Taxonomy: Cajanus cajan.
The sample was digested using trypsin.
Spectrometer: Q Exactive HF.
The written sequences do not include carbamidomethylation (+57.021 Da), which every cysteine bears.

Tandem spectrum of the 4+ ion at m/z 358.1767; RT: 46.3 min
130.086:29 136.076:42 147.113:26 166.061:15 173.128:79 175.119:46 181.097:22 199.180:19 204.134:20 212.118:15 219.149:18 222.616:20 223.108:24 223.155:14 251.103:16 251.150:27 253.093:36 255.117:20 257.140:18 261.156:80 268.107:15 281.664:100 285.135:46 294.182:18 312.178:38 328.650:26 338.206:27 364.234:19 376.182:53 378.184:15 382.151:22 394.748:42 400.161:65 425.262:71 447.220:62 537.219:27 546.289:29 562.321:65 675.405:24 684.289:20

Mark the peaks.
130.09 -> y1-NH3 | 147.11 -> y1 | 173.13 -> a2 | 204.13 -> y2 | 261.16 -> y3 | 376.18 -> y4 | 400.16 -> int(FHD) | 447.22 -> y5 | 537.22 -> int(HDFH) | 546.29 -> y6

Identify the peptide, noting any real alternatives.
* TVFHDFHVAN(deam)GGK | 99%

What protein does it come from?
Aminomethyltransferase (KK1_004552, A0A151STU4), residues 38 to 50.

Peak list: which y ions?
y1, y2, y3, y4, y5 and y6.

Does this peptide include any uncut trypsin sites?
Zero.

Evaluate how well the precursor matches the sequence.
The expected m/z is 358.1769, making the error -0.6 ppm.